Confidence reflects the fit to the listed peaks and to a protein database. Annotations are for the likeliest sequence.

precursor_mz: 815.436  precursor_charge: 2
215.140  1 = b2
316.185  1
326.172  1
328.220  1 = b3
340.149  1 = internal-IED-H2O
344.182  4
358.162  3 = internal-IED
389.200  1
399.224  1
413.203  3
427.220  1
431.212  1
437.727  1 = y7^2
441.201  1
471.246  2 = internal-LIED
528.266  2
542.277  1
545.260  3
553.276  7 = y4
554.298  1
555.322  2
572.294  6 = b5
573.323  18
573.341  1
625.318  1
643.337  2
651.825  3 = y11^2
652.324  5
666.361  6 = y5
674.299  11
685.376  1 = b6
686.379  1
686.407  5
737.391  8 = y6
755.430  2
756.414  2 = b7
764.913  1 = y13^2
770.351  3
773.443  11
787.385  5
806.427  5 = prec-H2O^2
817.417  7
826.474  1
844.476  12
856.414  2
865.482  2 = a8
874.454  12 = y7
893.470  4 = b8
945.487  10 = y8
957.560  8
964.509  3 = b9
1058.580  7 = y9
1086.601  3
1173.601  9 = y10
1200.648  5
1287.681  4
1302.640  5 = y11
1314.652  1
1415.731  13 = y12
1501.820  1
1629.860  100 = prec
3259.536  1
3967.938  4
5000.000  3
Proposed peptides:
1. TLIEDIAHALYQSR (almost certain)
Mods: none; Elemental formula: C72H116N20O23; Calculated monoisotopic mass: 1628.8522 Da; Bonds covered: 10 of 13; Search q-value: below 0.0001; Order taken from the database: Y11-R14

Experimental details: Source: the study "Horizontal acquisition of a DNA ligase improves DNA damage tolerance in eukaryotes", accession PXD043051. The origin of the sample is Adineta vaga. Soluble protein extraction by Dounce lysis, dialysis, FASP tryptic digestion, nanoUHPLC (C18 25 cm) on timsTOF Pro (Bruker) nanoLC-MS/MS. Recorded for this sample: material: whole animal soluble protein extract. Digestion enzyme: trypsin. Instrument = timsTOF Pro.